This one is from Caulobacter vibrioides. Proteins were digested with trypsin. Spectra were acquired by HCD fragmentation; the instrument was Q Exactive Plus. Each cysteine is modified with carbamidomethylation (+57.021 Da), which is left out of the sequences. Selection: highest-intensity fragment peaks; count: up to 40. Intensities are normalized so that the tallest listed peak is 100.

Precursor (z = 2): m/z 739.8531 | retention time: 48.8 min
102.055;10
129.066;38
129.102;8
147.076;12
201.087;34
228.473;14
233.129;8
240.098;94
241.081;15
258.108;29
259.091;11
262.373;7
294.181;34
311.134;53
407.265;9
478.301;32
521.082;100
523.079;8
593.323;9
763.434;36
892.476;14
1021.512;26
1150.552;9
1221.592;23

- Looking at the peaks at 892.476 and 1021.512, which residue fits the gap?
  Gap 129.036: glutamate (E), residue mass 129.043.

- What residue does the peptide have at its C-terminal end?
  That is lysine (K).

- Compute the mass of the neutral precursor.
  1477.692 Da, where the mass equals 2 times (m/z − 1.00728).

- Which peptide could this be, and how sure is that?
  EQAEEEGLDAIFK (prob. 0.99)

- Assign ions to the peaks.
  y2 294.181
y3 407.265
y4 478.301
y5 593.323
y7 763.434
y8 892.476
y9 1021.512
y10 1150.552
y11 1221.592
b2 258.108
y1-H2O 129.102
b2-H2O 240.098
b2-NH3 241.081
b3-H2O 311.134
a1 102.055
internal-AE 201.087
internal-EE 259.091

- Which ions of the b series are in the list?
  b2.